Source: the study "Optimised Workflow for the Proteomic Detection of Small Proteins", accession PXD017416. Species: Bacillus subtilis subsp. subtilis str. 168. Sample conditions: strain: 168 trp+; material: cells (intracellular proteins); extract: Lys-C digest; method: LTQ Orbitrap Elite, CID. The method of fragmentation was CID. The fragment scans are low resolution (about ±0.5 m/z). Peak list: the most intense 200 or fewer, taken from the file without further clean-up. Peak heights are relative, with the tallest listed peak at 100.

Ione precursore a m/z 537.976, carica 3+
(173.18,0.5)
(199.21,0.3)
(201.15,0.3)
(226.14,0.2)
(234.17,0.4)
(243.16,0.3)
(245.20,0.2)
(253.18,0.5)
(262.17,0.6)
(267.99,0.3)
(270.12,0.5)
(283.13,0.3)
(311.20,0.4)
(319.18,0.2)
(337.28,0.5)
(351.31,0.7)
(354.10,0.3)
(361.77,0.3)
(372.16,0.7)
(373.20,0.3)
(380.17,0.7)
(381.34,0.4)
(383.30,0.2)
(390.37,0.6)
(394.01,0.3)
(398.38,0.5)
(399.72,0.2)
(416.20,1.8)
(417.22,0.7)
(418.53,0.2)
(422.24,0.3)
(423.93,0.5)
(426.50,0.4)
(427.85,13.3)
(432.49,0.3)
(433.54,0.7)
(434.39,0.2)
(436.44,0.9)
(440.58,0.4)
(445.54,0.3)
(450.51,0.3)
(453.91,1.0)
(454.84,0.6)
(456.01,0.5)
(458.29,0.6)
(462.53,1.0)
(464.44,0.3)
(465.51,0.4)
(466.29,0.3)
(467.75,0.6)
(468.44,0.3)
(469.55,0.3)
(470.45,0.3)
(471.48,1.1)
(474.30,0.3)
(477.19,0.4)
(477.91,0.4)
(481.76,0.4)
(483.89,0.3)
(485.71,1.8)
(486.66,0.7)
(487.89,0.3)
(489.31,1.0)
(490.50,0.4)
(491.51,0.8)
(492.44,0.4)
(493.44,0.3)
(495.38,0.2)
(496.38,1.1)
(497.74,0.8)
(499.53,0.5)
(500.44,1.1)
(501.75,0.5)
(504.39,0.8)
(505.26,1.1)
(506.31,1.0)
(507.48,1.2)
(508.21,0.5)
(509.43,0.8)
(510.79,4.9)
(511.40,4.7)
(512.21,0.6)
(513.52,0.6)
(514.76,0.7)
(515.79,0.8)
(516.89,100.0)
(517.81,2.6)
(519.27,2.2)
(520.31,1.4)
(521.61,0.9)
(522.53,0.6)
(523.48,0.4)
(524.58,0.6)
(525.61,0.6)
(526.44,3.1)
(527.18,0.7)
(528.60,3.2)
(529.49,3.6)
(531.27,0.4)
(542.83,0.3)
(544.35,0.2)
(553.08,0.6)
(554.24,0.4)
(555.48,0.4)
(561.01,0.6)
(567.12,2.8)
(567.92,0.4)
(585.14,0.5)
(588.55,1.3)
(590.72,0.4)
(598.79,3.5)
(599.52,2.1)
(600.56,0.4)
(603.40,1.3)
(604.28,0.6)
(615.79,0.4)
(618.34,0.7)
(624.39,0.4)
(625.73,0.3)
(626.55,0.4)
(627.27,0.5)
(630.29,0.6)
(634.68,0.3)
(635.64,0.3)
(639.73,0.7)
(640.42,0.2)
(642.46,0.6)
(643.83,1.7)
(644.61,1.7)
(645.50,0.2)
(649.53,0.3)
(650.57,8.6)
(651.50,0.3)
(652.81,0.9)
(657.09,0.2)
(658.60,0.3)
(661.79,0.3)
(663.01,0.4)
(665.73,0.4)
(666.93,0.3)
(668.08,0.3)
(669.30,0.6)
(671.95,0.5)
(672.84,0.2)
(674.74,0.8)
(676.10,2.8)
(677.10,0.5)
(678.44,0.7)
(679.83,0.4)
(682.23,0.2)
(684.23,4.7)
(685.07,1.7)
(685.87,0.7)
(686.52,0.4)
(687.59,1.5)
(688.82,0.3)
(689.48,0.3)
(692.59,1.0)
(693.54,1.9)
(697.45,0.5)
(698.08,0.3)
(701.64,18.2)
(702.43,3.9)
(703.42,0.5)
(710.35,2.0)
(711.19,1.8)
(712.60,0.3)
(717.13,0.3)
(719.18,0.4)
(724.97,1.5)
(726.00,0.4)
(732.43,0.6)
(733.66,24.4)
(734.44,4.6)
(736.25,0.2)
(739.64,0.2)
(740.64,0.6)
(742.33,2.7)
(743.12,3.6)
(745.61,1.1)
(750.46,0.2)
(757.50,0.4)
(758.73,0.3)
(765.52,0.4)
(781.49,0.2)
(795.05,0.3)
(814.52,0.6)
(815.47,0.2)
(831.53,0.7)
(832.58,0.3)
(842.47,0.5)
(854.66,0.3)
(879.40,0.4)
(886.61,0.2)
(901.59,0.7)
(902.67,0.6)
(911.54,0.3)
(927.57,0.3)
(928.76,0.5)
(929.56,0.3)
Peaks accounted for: 529.49 [y5], 701.64 [b5], 676.10 [b11++], 733.66 [b12++], 511.40 [y5-H2O], 684.23 [b5-NH3], 512.21 [y5-H2O isotope], 685.07 [b5-NH3 isotope]
Proposed sequence: IRM(+15.99)HFIRILPGDK (90%)
Modified residues: oxidation on M3
Molecular formula: C73H122N22O17S
Explained intensity: 19%
Bond coverage: 4 of 12
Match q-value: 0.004
Protein: Translation initiation factor IF-1 (infA, P20458)
Position in protein: 40-52
Precursor neutral mass: 1610.906 Da